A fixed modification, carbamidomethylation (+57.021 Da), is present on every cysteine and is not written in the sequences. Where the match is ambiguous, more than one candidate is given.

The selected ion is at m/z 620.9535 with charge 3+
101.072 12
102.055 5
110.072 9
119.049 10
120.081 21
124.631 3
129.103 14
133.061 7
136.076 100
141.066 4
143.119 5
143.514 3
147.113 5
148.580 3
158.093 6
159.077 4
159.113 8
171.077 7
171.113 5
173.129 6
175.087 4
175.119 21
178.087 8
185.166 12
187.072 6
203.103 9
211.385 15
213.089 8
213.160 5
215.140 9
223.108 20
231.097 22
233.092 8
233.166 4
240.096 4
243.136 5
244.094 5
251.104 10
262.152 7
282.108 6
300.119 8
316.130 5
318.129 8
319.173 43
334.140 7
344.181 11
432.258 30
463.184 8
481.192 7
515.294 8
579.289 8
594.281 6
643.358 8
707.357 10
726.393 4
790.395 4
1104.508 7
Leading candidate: YSTEIVADQM(ox)QM(ox)LGSR (99%)
Formula: C76H125N21O29S2
Theoretical neutral mass: 1859.8393 Da
Mass error: -0.4 ppm
Bond coverage: 9 of 15
Neutral mass: 1859.839 Da
Labelled peaks: 101.072 (Imm-Q) | 102.055 (Imm-E) | 136.076 (Imm-Y) | 143.119 (internal-VA-CO) | 158.093 (y1-NH3) | 159.077 (internal-AD-CO) | 171.113 (internal-VA) | 175.119 (y1) | 185.166 (internal-IV-CO) | 187.072 (internal-AD) | 203.103 (internal-TE-CO) | 213.089 (internal-TE-H2O) | 213.160 (internal-IV) | 215.140 (internal-EI-CO) | 223.108 (a2) | 231.097 (internal-TE) | 233.092 (b2-H2O) | 243.136 (internal-EI) | 244.094 (internal-DQ) | 251.104 (b2) | 262.152 (y2) | 300.119 (internal-STE-H2O) | 318.129 (internal-STE) | 319.173 (y3) | 334.140 (b3-H2O) | 344.181 (internal-TEI) | 432.258 (y4) | 463.184 (b4-H2O) | 481.192 (b4) | 515.294 (y5-CH4SO) | 579.289 (y5) | 594.281 (b5) | 643.358 (y6-CH4SO) | 707.357 (y6) | 790.395 (y7-CH4SO) | 1104.508 (y10-CH4SO)

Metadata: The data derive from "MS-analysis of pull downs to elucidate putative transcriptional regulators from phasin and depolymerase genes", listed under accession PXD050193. Sample organism: Cupriavidus necator H16. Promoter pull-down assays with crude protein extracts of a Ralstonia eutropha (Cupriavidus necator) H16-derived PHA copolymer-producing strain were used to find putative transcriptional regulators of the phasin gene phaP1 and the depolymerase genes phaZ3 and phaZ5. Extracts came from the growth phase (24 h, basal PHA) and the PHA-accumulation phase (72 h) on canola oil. Biotinylated promoter DNA on streptavidin magnetic beads pulled down proteins from French-press lysates. Eluates were separated by SDS-PAGE, then in-gel reduced, alkylated and trypsin-digested, and desalted on C18 StageTips. Analysis used a 50 cm C18 nanoLC column on a Q Exactive HF, DDA top10 HCD. Proteolytic enzyme: trypsin. Acquisition instrument: Q Exactive HF. Charge deconvolution was applied to those fragments whose charge was readable.